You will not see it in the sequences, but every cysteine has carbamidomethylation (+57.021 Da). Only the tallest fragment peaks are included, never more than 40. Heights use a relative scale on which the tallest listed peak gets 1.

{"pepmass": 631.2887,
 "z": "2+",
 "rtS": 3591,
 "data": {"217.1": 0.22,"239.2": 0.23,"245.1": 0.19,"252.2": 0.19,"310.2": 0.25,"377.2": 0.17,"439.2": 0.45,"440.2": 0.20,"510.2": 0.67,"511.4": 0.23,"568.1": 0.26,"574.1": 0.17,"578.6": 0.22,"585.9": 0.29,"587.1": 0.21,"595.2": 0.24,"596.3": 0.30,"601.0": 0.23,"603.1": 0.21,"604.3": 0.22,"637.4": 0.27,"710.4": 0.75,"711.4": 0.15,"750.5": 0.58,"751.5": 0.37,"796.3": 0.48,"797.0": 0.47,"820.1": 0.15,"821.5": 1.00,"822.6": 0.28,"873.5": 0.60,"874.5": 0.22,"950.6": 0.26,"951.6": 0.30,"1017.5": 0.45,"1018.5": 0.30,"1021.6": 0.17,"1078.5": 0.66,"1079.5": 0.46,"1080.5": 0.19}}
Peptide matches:
#1 DEGSYSLEEPK[+8.0142], 0.99
Modified residues: a heavy SILAC label on K11
Elemental formula: C47[13C]6H80N10[15N]2O23
Species: Homo sapiens
Observed mass: 1260.563 Da
Stretches of unproven order: G3-S4, S6-L7, P10-K11
Interpreted peaks: a2 (217.1); b2 (245.1); y2 (252.2); y4 (510.2); y4 iso1 (511.4); y10^2+ (574.1); y6 (710.4); y6 iso1 (711.4); y7 (873.5); y7 iso1 (874.5); y9 (1017.5); y9 iso1 (1018.5)

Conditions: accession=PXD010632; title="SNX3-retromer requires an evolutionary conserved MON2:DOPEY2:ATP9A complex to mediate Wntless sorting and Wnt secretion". Derived from Homo sapiens. Proteolytic enzyme: trypsin. MS instrument: LTQ Orbitrap Velos | fragmentation: CID. Fragment masses are of low resolution, good to about 0.5 m/z.